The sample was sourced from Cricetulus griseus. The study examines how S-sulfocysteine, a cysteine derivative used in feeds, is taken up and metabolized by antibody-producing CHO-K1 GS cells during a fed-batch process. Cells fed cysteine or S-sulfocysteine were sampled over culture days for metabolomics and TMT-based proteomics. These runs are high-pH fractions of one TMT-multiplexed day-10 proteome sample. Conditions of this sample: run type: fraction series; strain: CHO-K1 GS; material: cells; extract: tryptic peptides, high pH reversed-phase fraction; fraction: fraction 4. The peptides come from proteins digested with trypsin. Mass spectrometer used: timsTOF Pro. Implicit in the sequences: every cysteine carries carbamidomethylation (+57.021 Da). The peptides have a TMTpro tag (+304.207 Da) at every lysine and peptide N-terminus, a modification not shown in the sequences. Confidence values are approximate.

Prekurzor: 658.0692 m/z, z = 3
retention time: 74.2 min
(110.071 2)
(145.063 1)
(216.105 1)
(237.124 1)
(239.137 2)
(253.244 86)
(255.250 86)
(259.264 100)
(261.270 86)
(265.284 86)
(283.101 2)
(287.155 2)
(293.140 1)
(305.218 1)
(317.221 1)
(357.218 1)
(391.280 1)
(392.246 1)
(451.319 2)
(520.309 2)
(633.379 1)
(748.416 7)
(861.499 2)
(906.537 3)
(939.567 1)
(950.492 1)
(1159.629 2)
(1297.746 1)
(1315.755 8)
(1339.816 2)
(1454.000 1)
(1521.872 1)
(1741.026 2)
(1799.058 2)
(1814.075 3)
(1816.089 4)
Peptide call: SQLDINNKK
Estimated probability: 90%
Formula: C68[13C]21H153N17[15N]6O25; Monoisotopic mass: 1971.1935 Da; Share of listed intensity explained: 3%; Bond coverage: 6 of 8; Residues the ladder does not order: N6-K8
Annotation:
y_1+ 451.319
y_6+ 1339.816
b_1+ 392.246
b_2+ 520.309
b_4+ 748.416
b_5+ 861.499
b_8+ 1521.872